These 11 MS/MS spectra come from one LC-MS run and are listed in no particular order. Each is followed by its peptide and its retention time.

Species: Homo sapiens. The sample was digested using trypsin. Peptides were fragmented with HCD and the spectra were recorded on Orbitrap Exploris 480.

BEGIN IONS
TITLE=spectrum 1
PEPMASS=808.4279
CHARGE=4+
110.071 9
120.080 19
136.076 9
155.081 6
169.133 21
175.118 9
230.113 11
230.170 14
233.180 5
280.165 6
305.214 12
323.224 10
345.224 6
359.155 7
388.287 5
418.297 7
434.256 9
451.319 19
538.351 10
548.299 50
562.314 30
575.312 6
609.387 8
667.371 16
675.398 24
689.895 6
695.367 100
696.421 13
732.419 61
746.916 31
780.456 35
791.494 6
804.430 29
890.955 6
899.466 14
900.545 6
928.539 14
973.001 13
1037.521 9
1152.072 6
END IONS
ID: [TMTpro]-EQLGPVTQEFW[Trp->Kynurenin]DNLEK[TMTpro]ETEGLR
Conf.: 90%
Ion assignments: b4 732.419, y10 2+ 746.916, b2 562.314, y11 2+ 804.430, b3 675.398, F immonium 120.080, b6 928.539, y12 2+ 899.466, y13 2+ 973.001, tag ion 305.214, internal TQ 230.113, y14 2+ 1037.521, b1 434.256, y1 175.118, internal TQE 359.155, y3 345.224, y16 2+ 1152.072, a6 900.545, internal GP 155.081, y9 2+ 689.895, y12-NH3 2+ 890.955, y5 575.312
tR = 91.9 min

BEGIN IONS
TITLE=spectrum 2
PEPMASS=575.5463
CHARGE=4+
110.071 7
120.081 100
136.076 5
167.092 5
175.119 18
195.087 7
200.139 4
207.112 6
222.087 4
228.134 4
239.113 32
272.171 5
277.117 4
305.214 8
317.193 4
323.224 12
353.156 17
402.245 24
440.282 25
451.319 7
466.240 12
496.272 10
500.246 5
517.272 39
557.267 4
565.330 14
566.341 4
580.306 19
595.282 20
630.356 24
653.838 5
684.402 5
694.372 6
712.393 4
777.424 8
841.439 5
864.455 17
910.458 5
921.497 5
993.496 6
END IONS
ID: [TMTpro]-THNLEPYFESFIN[Deamidated]NLR
Conf.: 98%
Ion assignments: F immonium 120.081, y4 517.272, y5 630.356, y3 402.245, b7 2+ 580.306, y1 175.119, y7 864.455, tag ion 305.214, y6 777.424, H immonium 110.071, y8 993.496, Y immonium 136.076, b8 2+ 653.838, y4-NH3 500.246, internal NL 228.134, internal NL-CO 200.139, internal FE 277.117
tR = 80.2 min

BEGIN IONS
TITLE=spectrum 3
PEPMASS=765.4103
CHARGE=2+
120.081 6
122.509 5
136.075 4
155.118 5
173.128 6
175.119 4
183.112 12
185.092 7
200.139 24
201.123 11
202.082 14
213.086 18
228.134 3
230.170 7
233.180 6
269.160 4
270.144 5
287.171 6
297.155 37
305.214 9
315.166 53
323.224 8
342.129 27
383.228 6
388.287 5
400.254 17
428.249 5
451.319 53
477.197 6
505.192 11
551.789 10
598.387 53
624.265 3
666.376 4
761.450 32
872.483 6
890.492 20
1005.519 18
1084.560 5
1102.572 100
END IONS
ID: ISNIPDEYFK[TMTpro]
Conf.: 99%
Ion assignments: y6 1102.572, y2 598.387, b3 315.166, y1 451.319, b3-H2O 297.155, y3 761.450, internal PDE 342.129, internal NI-CO 200.139, y4 890.492, internal PD 213.086, y5 1005.519, a4 400.254, internal SN 202.082, b2-H2O 183.112, b2 201.123, internal PDEY 505.192, y6 2+ 551.789, tag ion 305.214, internal PD-CO 185.092, a3 287.171, y4-H2O 872.483, a2 173.128, F immonium 120.081, b4 428.249, y6-H2O 1084.560, Y immonium 136.075, internal NI 228.134
tR = 73.7 min

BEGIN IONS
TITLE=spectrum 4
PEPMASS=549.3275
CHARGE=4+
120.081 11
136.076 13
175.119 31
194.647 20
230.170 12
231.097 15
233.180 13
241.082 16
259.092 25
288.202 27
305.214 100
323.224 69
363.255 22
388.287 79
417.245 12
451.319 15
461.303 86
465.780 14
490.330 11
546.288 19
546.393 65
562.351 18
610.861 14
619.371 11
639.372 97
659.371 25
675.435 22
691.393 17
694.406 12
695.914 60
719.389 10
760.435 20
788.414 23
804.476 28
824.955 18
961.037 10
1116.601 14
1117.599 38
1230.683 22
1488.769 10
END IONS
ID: LK[TMTpro]EEIGK[TMTpro]ELEELR
Conf.: 99%
Ion assignments: tag ion 305.214, y8 2+ 639.372, b2 546.393, y9 2+ 695.914, y1 175.119, b4 804.476, y2 288.202, y5 659.371, internal EE 259.092, y6 788.414, b3 675.435, y10 2+ 760.435, y4 546.288, y11 2+ 824.955, internal K[TMTpro]E 562.351, internal K[TMTpro]EE 691.393, internal EE-H2O 241.082, internal EE-CO 231.097, y7 2+ 610.861, y12 3+ 694.406, y3 417.245, internal GK[TMTpro]E 619.371, internal GK[TMTpro] 490.330
tR = 68.3 min

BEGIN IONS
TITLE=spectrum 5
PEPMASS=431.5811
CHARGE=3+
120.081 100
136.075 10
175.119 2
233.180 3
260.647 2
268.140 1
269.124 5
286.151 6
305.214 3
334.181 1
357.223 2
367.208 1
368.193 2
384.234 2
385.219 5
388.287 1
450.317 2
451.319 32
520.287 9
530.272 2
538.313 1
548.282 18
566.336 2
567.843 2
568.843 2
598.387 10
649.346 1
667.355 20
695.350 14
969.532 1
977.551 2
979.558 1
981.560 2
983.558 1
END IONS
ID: ERVYFFK[TMTpro]
Conf.: 99%
Ion assignments: F immonium 120.081, y1 451.319, a5 667.355, b4 548.282, b5 695.350, Y immonium 136.075, y2 598.387, a4 520.287, b2 286.151, b2-NH3 269.124, b3 385.219, tag ion 305.214, a3 357.223, b3-NH3 368.193, b4-H2O 530.272, b2-H2O 268.140, b3-H2O 367.208
tR = 59.7 min

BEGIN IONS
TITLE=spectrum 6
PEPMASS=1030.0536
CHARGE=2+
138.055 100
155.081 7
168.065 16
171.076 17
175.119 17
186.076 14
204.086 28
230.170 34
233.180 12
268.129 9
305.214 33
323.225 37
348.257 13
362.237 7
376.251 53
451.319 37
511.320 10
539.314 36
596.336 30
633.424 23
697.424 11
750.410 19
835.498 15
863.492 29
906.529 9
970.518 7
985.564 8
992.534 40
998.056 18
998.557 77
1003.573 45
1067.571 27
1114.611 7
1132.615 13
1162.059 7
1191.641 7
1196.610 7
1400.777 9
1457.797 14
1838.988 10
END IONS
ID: [TMTpro]-AYGPGIEPTGN[Deamidated]M[Oxidation]VK[TMTpro]
Conf.: 90%
Ion assignments: b1 376.251, y7-CH4SO 1003.573, b7 992.534, y1 451.319, b2 539.314, tag ion 305.214, b3 596.336, b6 863.492, y7 1067.571, y3-CH4SO 633.424, b5 750.410, p-CH4SO 2+ 998.056, a6 835.498, y8-CH4SO 1132.615, a1 348.257, y3 697.424, a2 511.320, y8 1196.610, y6 970.518
tR = 67.4 min

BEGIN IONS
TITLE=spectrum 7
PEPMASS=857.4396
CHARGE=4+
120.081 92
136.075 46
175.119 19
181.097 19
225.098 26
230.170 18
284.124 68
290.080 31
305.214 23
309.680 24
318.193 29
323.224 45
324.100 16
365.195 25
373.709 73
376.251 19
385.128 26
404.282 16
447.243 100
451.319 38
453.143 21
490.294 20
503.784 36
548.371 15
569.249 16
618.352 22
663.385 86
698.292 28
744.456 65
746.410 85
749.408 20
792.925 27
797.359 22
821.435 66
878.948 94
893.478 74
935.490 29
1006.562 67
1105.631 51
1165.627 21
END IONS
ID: [TMTpro]-ANQQFLVYC[Carbamidomethyl]EIDGSGN[Deamidated]GWTVFQK[TMTpro]R
Conf.: 95%
Ion assignments: y13 2+ 878.948, F immonium 120.081, y8 2+ 663.385, b4 746.410, b5 893.478, b6 1006.562, y12 2+ 821.435, b7 1105.631, Y immonium 136.075, internal C[Carbamidomethyl]E 290.080, y14 2+ 935.490, y11 2+ 792.925, tag ion 305.214, b3 618.352, internal YC[Carbamidomethyl]E 453.143, y10 2+ 749.408, b2 490.294, b1 376.251, y1 175.119, internal YC[Carbamidomethyl] 324.100
tR = 96.4 min

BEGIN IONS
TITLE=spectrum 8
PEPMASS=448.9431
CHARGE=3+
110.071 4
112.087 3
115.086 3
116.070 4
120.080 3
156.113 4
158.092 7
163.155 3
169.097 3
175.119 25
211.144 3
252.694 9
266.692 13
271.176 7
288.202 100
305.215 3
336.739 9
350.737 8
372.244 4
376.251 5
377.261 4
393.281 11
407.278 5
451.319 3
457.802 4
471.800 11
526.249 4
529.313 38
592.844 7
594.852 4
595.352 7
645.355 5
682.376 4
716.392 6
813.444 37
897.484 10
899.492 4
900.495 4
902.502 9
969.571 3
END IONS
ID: AK[TMTpro]PVLEDLR
Conf.: 95%
Ion assignments: y2 288.202, b7 2+ 529.313, y1 175.119, b6 2+ 471.800, b4 2+ 350.737, y1-NH3 158.092, y2-NH3 271.176, b5 2+ 407.278, y5 645.355, tag ion 305.215, R-NH3 immonium 112.087
tR = 43.3 min

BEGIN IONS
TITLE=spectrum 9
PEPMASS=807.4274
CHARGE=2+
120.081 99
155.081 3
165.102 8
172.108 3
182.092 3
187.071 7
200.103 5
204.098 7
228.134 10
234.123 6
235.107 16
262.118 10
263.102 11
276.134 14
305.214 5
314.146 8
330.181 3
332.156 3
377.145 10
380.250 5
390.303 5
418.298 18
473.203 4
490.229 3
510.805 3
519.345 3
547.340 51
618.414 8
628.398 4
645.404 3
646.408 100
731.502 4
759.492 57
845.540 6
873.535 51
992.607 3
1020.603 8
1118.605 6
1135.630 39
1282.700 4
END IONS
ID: [TMTpro]-LEVLNFDFQAN
Conf.: 99%
Ion assignments: b3 646.408, F immonium 120.081, b4 759.492, b2 547.340, b5 873.535, b7 1135.630, b1 418.298, internal FD-CO 235.107, internal FQ 276.134, internal FD 263.102, internal NF 262.118, internal NFD 377.145, internal LN 228.134, a3 618.414, b6 1020.603, y3-H2O 314.146, y2-NH3 187.071, y2 204.098, b7-NH3 1118.605, internal NF-CO 234.123, a5 845.540, tag ion 305.214, internal QA 200.103, a1 390.303, b8 1282.700, a4 731.502, b3-H2O 628.398, a2 519.345, internal LNFD 490.229, internal QA-CO 172.108, a6 992.607, y3 332.156
tR = 105.5 min

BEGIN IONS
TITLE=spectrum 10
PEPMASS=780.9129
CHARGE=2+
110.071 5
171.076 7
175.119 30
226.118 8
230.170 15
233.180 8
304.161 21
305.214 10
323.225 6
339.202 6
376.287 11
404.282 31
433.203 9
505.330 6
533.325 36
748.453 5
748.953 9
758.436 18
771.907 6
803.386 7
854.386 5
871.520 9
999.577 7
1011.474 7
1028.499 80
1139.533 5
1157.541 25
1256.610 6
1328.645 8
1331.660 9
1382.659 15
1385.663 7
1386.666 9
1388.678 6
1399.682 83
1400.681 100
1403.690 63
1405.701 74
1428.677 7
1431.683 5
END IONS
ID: [TMTpro]-VEPQLQEEER
Conf.: 99%
Ion assignments: y8 1028.499, b2 533.325, b1 404.282, y1 175.119, y9 1157.541, y2 304.161, b4 758.436, a1 376.287, tag ion 305.214, b5 871.520, y3 433.203, y6 803.386, y8-NH3 1011.474, b6 999.577, p-H2O 2+ 771.907, internal PQL 339.202, a2 505.330, y9-H2O 1139.533
tR = 48.3 min

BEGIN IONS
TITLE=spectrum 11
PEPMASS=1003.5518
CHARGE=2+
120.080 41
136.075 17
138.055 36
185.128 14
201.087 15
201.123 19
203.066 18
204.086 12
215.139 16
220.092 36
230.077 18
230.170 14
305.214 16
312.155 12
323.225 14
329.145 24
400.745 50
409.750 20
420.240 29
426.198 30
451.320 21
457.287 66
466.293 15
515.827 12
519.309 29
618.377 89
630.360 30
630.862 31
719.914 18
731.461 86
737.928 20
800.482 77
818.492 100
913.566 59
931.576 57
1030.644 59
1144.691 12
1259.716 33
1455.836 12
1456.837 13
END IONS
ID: [TMTpro]-DVVLSIVNDLTIAESN
Conf.: 99%
Ion assignments: b5 818.492, b3 618.377, b4 731.461, b5-H2O 800.482, b7 1030.644, b6-H2O 913.566, b6 931.576, y2 220.092, b9 1259.716, b2 519.309, b1 420.240, internal VND 329.145, internal LS 201.123, y2-NH3 203.066, internal ND 230.077, tag ion 305.214, internal LT 215.139, internal AE 201.087, internal IA 185.128, b11-H2O isotope 1456.837, b11-H2O 1455.836, b8 1144.691
tR = 107.4 min